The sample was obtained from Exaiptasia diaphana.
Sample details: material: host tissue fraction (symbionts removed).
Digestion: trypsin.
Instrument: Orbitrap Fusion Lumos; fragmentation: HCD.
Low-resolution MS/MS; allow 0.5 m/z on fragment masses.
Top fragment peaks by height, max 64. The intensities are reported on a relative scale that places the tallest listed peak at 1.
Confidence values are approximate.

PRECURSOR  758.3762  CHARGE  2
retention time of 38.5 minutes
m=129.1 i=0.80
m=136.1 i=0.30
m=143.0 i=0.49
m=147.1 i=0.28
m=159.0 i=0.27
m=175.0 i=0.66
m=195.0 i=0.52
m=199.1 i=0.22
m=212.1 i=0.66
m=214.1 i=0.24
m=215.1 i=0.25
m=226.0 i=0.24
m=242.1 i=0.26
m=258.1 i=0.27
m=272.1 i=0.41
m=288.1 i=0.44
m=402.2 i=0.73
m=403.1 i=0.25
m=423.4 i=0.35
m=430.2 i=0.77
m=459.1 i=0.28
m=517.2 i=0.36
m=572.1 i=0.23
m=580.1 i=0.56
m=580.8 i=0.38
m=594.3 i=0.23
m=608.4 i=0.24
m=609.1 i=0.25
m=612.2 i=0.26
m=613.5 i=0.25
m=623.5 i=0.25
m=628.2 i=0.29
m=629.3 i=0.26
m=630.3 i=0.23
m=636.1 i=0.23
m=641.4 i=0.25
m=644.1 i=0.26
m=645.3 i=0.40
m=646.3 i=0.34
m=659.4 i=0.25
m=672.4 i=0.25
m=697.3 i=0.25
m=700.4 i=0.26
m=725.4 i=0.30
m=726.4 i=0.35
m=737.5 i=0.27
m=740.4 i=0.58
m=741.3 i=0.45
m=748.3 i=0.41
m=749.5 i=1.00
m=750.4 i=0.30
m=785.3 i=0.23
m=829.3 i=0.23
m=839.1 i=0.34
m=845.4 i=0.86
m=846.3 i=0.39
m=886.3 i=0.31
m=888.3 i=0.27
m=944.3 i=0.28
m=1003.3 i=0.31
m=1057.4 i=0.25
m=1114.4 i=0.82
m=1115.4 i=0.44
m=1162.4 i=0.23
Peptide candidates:
  (+57.02)-LADRDEEIDNLR (toss-up, 55%)
  LAD(+57.02)RDEEIDNLR (long shot, 10%)
Same sequence; the site is what is uncertain.
Precursor neutral mass: 1514.738 Da
Explained peaks (first sequence):
m=129.1 i=0.80 (n/a)
m=136.1 i=0.30 (n/a)
m=143.0 i=0.49 (a1)
m=147.1 i=0.28 (n/a)
m=159.0 i=0.27 (n/a)
m=175.0 i=0.66 (y1)
m=195.0 i=0.52 (n/a)
m=199.1 i=0.22 (n/a)
m=212.1 i=0.66 (n/a)
m=214.1 i=0.24 (a2)
m=215.1 i=0.25 (n/a)
m=226.0 i=0.24 (n/a)
m=242.1 i=0.26 (b2)
m=258.1 i=0.27 (n/a)
m=272.1 i=0.41 (n/a)
m=288.1 i=0.44 (y2)
m=402.2 i=0.73 (y3)
m=403.1 i=0.25 (y3+i)
m=423.4 i=0.35 (n/a)
m=430.2 i=0.77 (n/a)
m=459.1 i=0.28 (n/a)
m=517.2 i=0.36 (y4)
m=572.1 i=0.23 (n/a)
m=580.1 i=0.56 (y9^2)
m=580.8 i=0.38 (n/a)
m=594.3 i=0.23 (n/a)
m=608.4 i=0.24 (n/a)
m=609.1 i=0.25 (n/a)
m=612.2 i=0.26 (n/a)
m=613.5 i=0.25 (n/a)
m=623.5 i=0.25 (n/a)
m=628.2 i=0.29 (b5)
m=629.3 i=0.26 (n/a)
m=630.3 i=0.23 (y5)
m=636.1 i=0.23 (n/a)
m=641.4 i=0.25 (n/a)
m=644.1 i=0.26 (n/a)
m=645.3 i=0.40 (n/a)
m=646.3 i=0.34 (n/a)
m=659.4 i=0.25 (n/a)
m=672.4 i=0.25 (n/a)
m=697.3 i=0.25 (n/a)
m=700.4 i=0.26 (n/a)
m=725.4 i=0.30 (n/a)
m=726.4 i=0.35 (n/a)
m=737.5 i=0.27 (n/a)
m=740.4 i=0.58 (n/a)
m=741.3 i=0.45 (n/a)
m=748.3 i=0.41 (n/a)
m=749.5 i=1.00 (prec-H2O^2)
m=750.4 i=0.30 (n/a)
m=785.3 i=0.23 (n/a)
m=829.3 i=0.23 (n/a)
m=839.1 i=0.34 (n/a)
m=845.4 i=0.86 (n/a)
m=846.3 i=0.39 (n/a)
m=886.3 i=0.31 (b7)
m=888.3 i=0.27 (y7)
m=944.3 i=0.28 (n/a)
m=1003.3 i=0.31 (y8)
m=1057.4 i=0.25 (n/a)
m=1114.4 i=0.82 (b9)
m=1115.4 i=0.44 (b9+i)
m=1162.4 i=0.23 (n/a)